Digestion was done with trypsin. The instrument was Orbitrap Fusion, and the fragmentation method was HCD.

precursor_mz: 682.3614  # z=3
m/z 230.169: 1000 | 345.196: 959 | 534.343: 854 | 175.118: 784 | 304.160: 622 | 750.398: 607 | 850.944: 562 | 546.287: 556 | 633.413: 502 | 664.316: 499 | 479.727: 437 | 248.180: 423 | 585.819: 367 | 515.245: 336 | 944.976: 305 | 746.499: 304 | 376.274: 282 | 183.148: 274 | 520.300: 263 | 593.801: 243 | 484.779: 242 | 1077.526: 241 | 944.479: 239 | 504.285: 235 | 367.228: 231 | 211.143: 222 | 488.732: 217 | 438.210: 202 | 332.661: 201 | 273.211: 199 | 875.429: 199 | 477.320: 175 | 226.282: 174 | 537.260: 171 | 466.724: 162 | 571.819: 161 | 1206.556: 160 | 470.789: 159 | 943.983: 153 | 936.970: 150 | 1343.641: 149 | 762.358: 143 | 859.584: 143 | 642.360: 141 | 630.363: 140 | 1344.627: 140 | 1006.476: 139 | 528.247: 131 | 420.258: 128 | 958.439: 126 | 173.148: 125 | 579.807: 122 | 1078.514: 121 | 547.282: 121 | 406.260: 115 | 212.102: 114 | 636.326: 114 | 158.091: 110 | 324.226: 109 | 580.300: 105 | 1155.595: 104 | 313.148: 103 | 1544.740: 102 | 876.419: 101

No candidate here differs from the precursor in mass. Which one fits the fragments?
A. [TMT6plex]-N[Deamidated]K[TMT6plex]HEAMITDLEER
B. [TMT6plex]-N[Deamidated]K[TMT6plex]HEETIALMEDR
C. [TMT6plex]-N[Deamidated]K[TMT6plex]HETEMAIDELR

It's A: [TMT6plex]-N[Deamidated]K[TMT6plex]HEAMITDLEER. Count of matched b and y ions: 15 for A, 8 for B and 8 for C.

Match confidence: 99%
Identified fragments:
ion	m/z
y1-NH3	158.09
y1	175.12
whole tag	230.17
y2	304.16
b1	345.20
b3^2	420.26
b4^2	484.78
b5^2	520.30
y4	546.29
b6^2	585.82
b7^2	642.36
b9^2	750.40
y6	762.36
y12^2	850.94
y8	1006.48
y9	1077.53
y10	1206.56